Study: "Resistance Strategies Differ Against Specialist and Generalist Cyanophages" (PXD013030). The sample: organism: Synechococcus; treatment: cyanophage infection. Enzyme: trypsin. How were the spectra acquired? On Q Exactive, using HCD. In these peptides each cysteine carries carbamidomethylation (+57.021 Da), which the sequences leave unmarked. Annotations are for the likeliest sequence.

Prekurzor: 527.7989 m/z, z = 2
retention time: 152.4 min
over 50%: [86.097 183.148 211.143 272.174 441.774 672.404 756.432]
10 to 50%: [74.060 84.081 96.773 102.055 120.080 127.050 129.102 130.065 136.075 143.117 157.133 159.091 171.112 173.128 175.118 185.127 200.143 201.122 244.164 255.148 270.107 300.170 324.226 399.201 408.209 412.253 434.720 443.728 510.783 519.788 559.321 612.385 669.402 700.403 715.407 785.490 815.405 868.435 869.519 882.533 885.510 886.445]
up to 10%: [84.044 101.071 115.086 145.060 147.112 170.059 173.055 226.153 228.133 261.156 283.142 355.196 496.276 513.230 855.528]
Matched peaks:
86.097: imm. L/I
441.774: y8(2+)
672.404: y6
244.164: y2
412.253: y4
559.321: y5
120.080: imm. F
785.490: y7
129.102: y1-H2O
270.107: b3
324.226: internal PLL
84.081: imm. K-NH3
882.533: y8
145.060: a2
173.055: b2
226.153: y2-H2O
496.276: b5
147.112: y1
Peptide matches:
  GDPLLFPAPK (more likely than not)
  GDPILFPAPK (less likely)
Neutral mass: 1053.583 Da